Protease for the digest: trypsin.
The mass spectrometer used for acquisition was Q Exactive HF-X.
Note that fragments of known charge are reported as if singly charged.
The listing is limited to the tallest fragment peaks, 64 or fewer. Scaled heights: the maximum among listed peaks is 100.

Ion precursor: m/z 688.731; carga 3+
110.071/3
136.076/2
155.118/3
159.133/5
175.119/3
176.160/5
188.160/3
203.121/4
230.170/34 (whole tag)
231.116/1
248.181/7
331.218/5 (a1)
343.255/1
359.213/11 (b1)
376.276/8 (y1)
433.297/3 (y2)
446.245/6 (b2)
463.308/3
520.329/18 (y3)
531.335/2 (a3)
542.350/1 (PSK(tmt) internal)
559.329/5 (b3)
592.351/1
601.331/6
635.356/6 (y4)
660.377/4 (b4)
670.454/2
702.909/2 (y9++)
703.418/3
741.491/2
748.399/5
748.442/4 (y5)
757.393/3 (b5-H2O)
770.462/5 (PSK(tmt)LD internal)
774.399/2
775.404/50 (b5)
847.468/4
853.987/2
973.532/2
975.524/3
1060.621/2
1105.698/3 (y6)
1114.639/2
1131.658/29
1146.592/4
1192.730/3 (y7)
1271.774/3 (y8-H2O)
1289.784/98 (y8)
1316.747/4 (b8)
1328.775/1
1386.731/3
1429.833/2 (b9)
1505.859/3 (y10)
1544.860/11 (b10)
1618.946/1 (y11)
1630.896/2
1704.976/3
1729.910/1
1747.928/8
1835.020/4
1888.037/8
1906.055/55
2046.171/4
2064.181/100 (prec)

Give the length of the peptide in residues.
Number of residues: 13.

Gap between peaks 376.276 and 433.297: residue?
The match is glycine (G): gap 57.021, residue mass 57.021.

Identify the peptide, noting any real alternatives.
(tmt)-ESLTDPSK(tmt)LDSGK(tmt)
Match confidence: almost certain, 99%